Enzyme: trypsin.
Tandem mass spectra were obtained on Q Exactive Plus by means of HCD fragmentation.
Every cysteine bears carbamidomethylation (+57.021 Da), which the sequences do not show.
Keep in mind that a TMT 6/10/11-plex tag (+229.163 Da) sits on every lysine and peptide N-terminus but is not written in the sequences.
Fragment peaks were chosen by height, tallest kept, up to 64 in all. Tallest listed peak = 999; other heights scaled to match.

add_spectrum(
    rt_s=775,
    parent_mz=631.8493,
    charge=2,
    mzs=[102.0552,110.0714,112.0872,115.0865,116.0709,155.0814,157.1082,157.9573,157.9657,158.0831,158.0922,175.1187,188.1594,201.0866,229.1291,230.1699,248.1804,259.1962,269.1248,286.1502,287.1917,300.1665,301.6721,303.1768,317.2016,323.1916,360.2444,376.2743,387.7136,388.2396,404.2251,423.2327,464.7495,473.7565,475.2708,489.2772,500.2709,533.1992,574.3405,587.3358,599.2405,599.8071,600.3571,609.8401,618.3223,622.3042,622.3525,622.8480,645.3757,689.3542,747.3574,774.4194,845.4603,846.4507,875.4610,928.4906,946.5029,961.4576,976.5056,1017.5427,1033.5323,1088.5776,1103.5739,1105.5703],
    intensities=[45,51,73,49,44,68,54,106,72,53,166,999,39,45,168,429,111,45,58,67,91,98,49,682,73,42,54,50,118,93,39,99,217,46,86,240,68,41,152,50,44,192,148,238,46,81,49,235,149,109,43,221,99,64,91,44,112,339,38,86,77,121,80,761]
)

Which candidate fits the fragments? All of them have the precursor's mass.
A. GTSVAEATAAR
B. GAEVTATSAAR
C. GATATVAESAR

The peptide is GTSVAEATAAR (A).

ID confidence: 0.99
Identified fragments: immonium E 102.0552 | immonium R-17 112.0872 | y1-18 157.1082 | y1-17 158.0922 | y1 175.1187 | AE internal 201.0866 | y2-17 229.1291 | tag ion 230.1699 | a1 259.1962 | b1 287.1917 | y3-17 300.1665 | a2 360.2444 | b2 388.2396 | b3 475.2708 | y5 489.2772 | b4 574.3405 | y6 618.3223 | parent-18^2 622.8480 | b5 645.3757 | y7 689.3542 | b6 774.4194 | b7 845.4603 | y9 875.4610 | b8-18 928.4906 | b8 946.5029 | y10 976.5056 | b9 1017.5427 | b10 1088.5776